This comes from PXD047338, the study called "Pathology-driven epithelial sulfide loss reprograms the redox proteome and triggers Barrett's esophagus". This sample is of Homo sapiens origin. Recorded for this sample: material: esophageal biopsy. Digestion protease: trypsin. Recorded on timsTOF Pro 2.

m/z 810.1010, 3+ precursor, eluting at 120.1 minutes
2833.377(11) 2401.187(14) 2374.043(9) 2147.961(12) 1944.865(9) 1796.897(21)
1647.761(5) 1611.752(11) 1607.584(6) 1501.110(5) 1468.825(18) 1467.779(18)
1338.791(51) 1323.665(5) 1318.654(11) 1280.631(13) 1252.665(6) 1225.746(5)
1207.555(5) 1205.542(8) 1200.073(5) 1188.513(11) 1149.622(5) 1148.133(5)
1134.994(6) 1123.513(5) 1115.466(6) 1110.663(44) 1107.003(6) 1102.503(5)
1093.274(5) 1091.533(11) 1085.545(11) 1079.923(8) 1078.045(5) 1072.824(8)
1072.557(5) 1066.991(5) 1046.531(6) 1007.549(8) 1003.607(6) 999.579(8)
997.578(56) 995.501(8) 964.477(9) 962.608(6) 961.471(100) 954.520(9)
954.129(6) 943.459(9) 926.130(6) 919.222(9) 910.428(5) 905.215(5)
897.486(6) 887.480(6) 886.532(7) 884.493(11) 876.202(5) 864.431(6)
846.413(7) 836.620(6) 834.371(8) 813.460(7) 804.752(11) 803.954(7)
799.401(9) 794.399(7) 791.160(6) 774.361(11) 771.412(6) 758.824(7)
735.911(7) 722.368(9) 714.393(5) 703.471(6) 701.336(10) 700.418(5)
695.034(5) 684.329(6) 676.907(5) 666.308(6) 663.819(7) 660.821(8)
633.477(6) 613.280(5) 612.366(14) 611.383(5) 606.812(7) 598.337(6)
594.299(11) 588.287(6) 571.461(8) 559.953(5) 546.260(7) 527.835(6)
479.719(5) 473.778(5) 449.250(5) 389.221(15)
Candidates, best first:
1. ALFARPDLLLLDEPTNM[+15.9949]LDVR (confidence 99%)
Formula: C108H178N28O33S | Monoisotopic mass: 2427.2832 Da | Precursor mass error: -0.8 ppm | Matched intensity: 34% | Bonds covered: 10 of 20 | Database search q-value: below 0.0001
Identified fragments:
y(3)+	389.22
b(7)+	771.41
y(7)-H2O+	846.41
y(7)+	864.43
b(8)+	884.49
y(8)-H2O+	943.46
y(8)+	961.47
b(9)+	997.58
b(19)++	1078.05
b(10)+	1110.66
y(10)-NH3+	1188.51
y(10)+	1205.54
b(12)+	1338.79